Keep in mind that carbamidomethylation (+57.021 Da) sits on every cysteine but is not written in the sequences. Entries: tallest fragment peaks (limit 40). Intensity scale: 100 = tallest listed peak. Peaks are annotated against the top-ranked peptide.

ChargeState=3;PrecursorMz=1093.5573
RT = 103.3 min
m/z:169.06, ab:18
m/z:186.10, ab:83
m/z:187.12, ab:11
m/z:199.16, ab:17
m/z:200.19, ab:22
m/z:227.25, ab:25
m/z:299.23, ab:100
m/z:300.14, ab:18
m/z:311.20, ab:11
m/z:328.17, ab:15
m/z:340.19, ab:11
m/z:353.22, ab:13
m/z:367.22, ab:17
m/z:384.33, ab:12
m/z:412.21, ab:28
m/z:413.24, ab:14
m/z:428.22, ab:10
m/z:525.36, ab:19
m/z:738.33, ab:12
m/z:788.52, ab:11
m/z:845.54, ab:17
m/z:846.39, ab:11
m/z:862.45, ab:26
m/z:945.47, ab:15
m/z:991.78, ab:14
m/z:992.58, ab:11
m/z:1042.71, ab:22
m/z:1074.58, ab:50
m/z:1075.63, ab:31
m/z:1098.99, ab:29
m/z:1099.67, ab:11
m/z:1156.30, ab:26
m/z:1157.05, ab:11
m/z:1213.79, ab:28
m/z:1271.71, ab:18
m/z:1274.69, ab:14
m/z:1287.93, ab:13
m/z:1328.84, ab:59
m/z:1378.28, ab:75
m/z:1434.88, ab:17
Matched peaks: 862.45: y8; 1074.58: y10 +PD; 991.78: y17 2+; 1098.99: y19 2+ +LT; 1156.30: y20 2+ +D; 1213.79: y21 2+ +D; 186.10: b2 +GQ; 299.23: b3 +L; 412.21: b4 +I; 525.36: b5 +L; 738.33: b7 +VN; 169.06: b2-NH3; 845.54: b15-H2O 2+ or y8-NH3; 1075.63: y10 M+1
Best candidate: GQLILVNDDDLTYCSLRLDPDSLSTVVTR (90%)
PTMs: only the fixed ones
Chemical formula: C140H232N38O50S
Monoisotopic mass: 3277.6500 Da
Mass error: +0.0 ppm
Share of listed intensity explained: 50%
Bond coverage: 11 of 28
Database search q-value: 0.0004
Organism: Mycolicibacterium smegmatis
Measured neutral mass: 3277.650 Da
Residues whose order the peaks leave open: G1-Q2, V6-N7, L11-T12, Y13-D19, P20-D21, S22-R29

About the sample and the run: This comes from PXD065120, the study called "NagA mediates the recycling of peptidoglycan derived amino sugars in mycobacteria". Source organism: Mycolicibacterium smegmatis. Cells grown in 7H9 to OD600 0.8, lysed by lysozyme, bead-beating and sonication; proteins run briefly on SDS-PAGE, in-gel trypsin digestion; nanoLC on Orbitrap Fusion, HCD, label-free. Cleaved with trypsin. The instrument in this experiment was Orbitrap Fusion. Fragment tolerance: 0.5 m/z.